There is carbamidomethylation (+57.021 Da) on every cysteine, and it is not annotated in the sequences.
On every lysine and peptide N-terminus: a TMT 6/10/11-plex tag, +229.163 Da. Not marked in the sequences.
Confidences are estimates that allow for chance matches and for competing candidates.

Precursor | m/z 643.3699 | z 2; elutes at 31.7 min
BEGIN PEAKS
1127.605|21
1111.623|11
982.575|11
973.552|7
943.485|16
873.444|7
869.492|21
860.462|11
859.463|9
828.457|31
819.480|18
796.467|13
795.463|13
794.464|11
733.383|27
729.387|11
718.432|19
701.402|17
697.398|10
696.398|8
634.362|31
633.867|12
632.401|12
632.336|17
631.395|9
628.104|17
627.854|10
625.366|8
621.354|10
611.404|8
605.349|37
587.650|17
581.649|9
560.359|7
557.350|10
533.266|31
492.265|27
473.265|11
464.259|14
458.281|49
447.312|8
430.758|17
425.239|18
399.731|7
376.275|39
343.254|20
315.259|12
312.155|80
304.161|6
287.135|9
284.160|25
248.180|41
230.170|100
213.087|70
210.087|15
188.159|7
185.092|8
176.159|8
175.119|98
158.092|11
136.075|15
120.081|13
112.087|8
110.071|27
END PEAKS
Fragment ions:
y1	175.12
y2	304.16
y8	828.46
y9	943.49
b1	343.25
b2	458.28
b8	982.58
b9	1111.62
y1-NH3	158.09
y2-NH3	287.14
a1	315.26
p-H2O++	634.36
int VSP	284.16
imm. R-NH3	112.09
tag ion	230.17
ID: LDLAGVSPER
Confidence: probable, 90%
Modifications: only the fixed ones
Error: +0.9 ppm
Measured neutral mass: 1284.725 Da
Order not fixed by the main ion series: L3-P8

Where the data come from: This sample is of Oceanidesulfovibrio marinus origin. The sample: run type: fraction series; strain: CS1; material: cells. Proteolysis was carried out with trypsin. MS instrument: Q Exactive Plus | fragmentation: HCD.